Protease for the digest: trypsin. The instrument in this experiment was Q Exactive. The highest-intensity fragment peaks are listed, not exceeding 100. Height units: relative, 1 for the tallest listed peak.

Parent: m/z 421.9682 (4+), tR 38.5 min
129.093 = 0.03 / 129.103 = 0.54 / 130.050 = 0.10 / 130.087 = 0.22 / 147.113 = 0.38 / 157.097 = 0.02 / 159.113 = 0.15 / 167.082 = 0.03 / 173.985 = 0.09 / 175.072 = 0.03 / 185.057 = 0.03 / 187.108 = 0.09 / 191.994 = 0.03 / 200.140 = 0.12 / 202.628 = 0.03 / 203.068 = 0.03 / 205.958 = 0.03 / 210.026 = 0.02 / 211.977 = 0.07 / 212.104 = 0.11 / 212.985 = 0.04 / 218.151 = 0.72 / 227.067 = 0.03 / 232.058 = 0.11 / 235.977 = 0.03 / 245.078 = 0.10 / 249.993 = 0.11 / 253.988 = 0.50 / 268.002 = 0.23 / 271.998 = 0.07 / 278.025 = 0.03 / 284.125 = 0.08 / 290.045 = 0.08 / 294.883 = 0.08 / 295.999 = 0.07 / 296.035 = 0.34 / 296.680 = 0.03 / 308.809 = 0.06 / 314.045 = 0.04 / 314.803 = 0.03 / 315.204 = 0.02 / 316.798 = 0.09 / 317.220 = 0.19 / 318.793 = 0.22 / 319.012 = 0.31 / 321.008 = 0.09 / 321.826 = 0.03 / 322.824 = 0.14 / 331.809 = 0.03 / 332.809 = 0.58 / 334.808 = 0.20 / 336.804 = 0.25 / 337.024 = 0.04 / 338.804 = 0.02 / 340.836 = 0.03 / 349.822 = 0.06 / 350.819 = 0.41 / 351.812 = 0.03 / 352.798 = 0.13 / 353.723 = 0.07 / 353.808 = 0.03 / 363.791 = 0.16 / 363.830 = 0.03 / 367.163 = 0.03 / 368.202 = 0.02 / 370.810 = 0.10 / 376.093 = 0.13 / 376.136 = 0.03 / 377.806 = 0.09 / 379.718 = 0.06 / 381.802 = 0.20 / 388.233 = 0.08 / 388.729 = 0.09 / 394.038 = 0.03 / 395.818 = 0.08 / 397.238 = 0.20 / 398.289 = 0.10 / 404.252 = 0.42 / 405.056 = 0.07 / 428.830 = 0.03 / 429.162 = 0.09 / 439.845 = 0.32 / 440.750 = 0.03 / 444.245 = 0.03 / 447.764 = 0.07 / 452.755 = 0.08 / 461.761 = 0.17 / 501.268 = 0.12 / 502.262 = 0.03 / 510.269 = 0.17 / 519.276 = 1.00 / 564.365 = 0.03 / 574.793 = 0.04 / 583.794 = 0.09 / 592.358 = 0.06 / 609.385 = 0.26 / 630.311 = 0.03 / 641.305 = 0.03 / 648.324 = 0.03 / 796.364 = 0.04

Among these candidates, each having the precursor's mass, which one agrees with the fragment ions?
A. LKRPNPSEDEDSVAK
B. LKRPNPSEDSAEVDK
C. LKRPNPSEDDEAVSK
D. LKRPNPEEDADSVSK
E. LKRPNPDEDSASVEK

A - LKRPNPSEDEDSVAK.

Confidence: confident, 99%
Ion assignments: 129.103 is y1-H2O | 130.087 is y1-NH3 | 147.113 is y1 | 159.113 is y3++ | 200.140 is y2-H2O | 202.628 is y4++ | 218.151 is y2 | 296.680 is b5-NH3++ | 317.220 is y3 | 353.723 is b6++ | 368.202 is int(RPN) | 388.233 is b7-H2O++ | 388.729 is b7-NH3++ | 397.238 is b7++ | 398.289 is b3 | 404.252 is y4 | 429.162 is int(PSED) | 452.755 is b8-H2O++ | 461.761 is b8++ | 501.268 is y5-H2O | 510.269 is b9-H2O++ | 519.276 is y5 | 574.793 is b10-H2O++ | 583.794 is b10++ | 592.358 is b5-NH3 | 609.385 is b5 | 630.311 is y6-H2O | 641.305 is b11++ | 648.324 is y6